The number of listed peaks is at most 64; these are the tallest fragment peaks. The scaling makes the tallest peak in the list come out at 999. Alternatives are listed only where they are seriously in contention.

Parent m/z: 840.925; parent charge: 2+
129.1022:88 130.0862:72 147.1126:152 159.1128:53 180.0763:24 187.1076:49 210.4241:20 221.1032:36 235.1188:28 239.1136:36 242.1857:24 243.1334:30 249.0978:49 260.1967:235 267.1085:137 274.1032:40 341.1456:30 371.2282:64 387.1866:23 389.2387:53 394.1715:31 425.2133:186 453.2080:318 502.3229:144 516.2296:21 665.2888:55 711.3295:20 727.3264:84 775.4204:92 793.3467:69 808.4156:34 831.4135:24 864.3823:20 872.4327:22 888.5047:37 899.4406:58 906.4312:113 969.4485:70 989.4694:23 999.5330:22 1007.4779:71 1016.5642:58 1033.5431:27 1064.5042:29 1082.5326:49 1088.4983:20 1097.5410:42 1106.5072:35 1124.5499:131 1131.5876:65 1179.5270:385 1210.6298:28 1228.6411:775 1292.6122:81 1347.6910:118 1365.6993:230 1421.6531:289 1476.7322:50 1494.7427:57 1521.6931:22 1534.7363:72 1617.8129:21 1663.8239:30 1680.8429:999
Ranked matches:
#1 SVEHPDQITGDIEIK: 99%
Mods: none
Formula: C72H117N19O27
Matched intensity: 87%
Backbone bonds with an ion: 13 of 14
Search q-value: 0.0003
Protein match: EfeO-type cupredoxin-like domain-containing protein (NCAV_0306, A0A2K5APE4)
Position in protein: 134-148
Measured neutral mass: 1679.835 Da
Order taken from the database: S1-V2
Peak annotations: 129.1022 -> y1-H2O, 130.0862 -> y1-NH3, 147.1126 -> y1, 159.1128 -> a2, 187.1076 -> b2, 235.1188 -> internal-HP, 239.1136 -> internal-EH-CO, 242.1857 -> y2-H2O, 243.1334 -> internal-IE, 249.0978 -> internal-EH-H2O, 260.1967 -> y2, 267.1085 -> internal-EH, 274.1032 -> internal-TGD, 341.1456 -> internal-PDQ, 371.2282 -> y3-H2O, 387.1866 -> internal-ITGD, 389.2387 -> y3, 425.2133 -> a4, 453.2080 -> b4, 502.3229 -> y4, 665.2888 -> b6, 711.3295 -> b13++, 775.4204 -> y7, 793.3467 -> b7, 888.5047 -> y8, 906.4312 -> b8, 989.4694 -> b9-H2O, 999.5330 -> y9-NH3, 1007.4779 -> b9, 1016.5642 -> y9, 1064.5042 -> b10, 1131.5876 -> y10, 1179.5270 -> b11, 1210.6298 -> y11-H2O, 1228.6411 -> y11, 1292.6122 -> b12, 1347.6910 -> y12-H2O, 1365.6993 -> y12, 1421.6531 -> b13, 1476.7322 -> y13-H2O, 1494.7427 -> y13, 1534.7363 -> b14, 1680.8429 -> precursor

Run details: The sample under study is from Candidatus Nitrosocaldus cavascurensis. Enzyme used for proteolysis: trypsin. Tandem mass spectra were obtained on Q Exactive HF. Fragment peaks have been charge-reduced to 1+ wherever their charge could be determined.